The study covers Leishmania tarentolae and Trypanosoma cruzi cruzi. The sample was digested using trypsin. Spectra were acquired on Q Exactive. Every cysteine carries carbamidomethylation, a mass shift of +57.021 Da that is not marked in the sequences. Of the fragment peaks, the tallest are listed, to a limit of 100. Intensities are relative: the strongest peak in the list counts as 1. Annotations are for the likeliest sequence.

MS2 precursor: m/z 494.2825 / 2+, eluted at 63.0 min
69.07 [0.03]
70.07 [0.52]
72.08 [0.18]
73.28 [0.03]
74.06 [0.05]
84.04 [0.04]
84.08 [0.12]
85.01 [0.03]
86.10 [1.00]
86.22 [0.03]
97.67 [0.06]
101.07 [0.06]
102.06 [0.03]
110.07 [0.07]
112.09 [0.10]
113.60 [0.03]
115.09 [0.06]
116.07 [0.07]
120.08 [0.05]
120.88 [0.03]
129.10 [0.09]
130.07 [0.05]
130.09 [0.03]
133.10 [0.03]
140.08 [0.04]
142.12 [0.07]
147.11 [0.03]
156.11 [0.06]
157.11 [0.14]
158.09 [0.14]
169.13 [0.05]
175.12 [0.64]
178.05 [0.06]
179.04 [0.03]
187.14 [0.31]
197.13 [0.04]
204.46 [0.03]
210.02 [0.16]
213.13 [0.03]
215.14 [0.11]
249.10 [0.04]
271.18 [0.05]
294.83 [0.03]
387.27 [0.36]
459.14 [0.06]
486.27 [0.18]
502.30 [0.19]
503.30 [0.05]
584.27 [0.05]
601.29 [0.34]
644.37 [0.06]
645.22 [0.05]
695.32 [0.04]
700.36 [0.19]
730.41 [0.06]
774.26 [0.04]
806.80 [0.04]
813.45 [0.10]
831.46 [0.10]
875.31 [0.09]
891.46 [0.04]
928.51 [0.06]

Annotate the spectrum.
| m/z | ion |
|---|---|
| 175.12 | y1 +R |
| 387.27 | y3 +VL |
| 502.30 | y4 +D |
| 730.41 | y6 +LD |
| 831.46 | y7 +T |
| 486.27 | b4 |
| 601.29 | b5 +D |
| 700.36 | b6 +V |
| 813.45 | b7 +L |
| 157.11 | y1-H2O |
| 158.09 | y1-NH3 |
| 271.18 | y2-NH3 |
| 584.27 | b5-NH3 |
| 187.14 | internal TL-CO |
| 197.13 | internal TL-H2O |
| 215.14 | internal TL |
| 72.08 | Imm-V |
| 74.06 | Imm-T |
| 86.10 | Imm-L/I |
| 112.09 | Imm-R-NH3 |

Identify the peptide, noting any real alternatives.
RTLDDVLR [almost certain]

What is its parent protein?
Uncharacterized protein (LtaPh_3618400, A0A640KW77, Leishmania tarentolae), residues 390 to 397.

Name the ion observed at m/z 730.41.
m/z 730.41 is identified as y6, representing the last 6 residues (LDDVLR), charge 1+.